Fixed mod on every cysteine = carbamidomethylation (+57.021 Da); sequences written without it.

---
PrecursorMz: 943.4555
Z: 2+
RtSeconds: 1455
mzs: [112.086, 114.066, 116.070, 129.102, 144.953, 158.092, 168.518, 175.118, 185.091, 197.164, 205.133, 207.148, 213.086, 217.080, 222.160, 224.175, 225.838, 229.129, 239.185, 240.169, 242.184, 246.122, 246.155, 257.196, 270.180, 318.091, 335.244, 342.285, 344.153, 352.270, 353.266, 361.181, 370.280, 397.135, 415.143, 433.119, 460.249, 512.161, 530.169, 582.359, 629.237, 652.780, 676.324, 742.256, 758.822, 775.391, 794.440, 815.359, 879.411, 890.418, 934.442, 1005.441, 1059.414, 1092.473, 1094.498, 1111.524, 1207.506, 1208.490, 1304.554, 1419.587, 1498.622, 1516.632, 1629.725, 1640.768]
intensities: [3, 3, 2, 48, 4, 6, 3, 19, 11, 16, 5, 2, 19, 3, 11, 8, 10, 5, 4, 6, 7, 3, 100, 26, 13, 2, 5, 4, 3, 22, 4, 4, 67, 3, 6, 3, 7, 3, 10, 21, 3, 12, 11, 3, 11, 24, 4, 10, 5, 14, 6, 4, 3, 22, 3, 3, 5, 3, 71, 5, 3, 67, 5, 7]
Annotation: 112.09: Imm-R-NH3 | 158.09: y1-NH3 | 175.12: y1 | 185.09: int(PD-CO) | 213.09: int(PD) | 217.08: int(SE) | 229.13: y2-NH3 | 239.19: b2-H2O | 240.17: b2-NH3 | 242.18: int(KI) | 246.16: y2 | 257.20: b2 | 318.09: int(DSD) | 342.29: a3 | 344.15: y3-NH3 | 352.27: b3-H2O | 361.18: y3 | 370.28: b3 | 415.14: int(DPDS) | 433.12: int(DSDD) | 460.25: y4 | 530.17: int(PDSDD) | 582.36: b5 | 629.24: int(PDSDDV) | 652.78: y12++ | 676.32: y6 | 758.82: y14++ | 775.39: y7 | 794.44: b7 | 815.36: y15++ | 879.41: y16++ | 890.42: y8 | 934.44: p-H2O++ | 1005.44: y9 | 1092.47: y10 | 1094.50: b10-NH3 | 1111.52: b10 | 1207.51: y11 | 1304.55: y12 | 1419.59: y13 | 1498.62: y14-H2O | 1516.63: y14 | 1629.73: y15 | 1640.77: b15
Possible peptides: {"KKIPDPDSDDVSEVDAR": "99%"}
Modifications: none
Monoisotopic mass: 1884.9065 Da
Error: -5.3 ppm
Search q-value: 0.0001
Protein match: SWI/SNF-related matrix-associated actin-dependent regulator of chromatin subfamily A member 4 (SMARCA4, P51532)
Taxon: Homo sapiens
Precursor neutral mass: 1884.896 Da

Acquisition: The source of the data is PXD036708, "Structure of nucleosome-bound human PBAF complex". Origin (species): Homo sapiens. The proteins were cleaved with trypsin. MS/MS on Q Exactive, fragmentation by HCD.